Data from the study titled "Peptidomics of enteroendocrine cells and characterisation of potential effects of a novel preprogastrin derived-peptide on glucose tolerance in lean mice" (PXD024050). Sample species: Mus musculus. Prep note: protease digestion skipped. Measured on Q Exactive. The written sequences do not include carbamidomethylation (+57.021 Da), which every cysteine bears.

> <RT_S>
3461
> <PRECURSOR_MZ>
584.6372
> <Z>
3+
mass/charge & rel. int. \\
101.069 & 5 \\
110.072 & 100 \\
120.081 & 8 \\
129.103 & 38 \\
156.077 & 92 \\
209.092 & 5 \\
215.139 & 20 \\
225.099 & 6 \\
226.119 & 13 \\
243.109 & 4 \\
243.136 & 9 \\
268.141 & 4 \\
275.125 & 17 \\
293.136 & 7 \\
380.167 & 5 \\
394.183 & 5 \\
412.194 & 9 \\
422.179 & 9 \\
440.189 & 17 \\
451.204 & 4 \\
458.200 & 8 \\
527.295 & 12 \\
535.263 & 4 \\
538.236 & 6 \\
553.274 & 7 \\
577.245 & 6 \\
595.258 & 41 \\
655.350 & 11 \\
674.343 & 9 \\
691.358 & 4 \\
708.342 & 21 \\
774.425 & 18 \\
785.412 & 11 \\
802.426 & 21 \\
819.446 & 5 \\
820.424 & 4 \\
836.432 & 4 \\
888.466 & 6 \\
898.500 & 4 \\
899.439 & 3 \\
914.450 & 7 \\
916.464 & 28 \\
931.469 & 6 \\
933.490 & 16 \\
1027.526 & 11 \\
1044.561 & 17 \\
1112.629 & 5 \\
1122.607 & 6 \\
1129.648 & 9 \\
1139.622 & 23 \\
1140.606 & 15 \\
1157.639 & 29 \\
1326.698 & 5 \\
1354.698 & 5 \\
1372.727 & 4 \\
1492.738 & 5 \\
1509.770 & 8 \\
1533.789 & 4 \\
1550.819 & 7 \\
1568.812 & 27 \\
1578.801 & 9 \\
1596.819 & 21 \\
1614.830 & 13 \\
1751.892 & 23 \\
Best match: LEQRQFNKLGSASHH
Estimated confidence: almost certain, 99%
Modifications: none
Source protein: Gastrin (Gast, P48757)
Species: Mus musculus
Order taken from the database: L1-E2
Assigned peaks: 110.072 immonium H, 156.077 y1, 595.258 y6, 1157.639 b9, 916.464 b7, 1751.892 prec, 1139.622 b9-H2O, 802.426 b6, 1596.819 b14, 708.342 y7, 215.139 a2, 774.425 a6, 1044.561 b8, 275.125 y2-H2O, 1140.606 b9-NH3, 527.295 b4, 1027.526 b8-NH3, 655.350 b5, 1578.801 b14-H2O, 1129.648 a9, 243.136 b2, 120.081 immonium F, 1509.770 y13, 293.136 y2, 577.245 y6-H2O, 538.236 y5, 888.466 a7, 225.099 internal SH, 380.167 y3, 101.069 immonium Q, 1492.738 y13-NH3, 836.432 y8, 1372.727 b12, 691.358 y12^2, 451.204 y4, 899.439 b7-NH3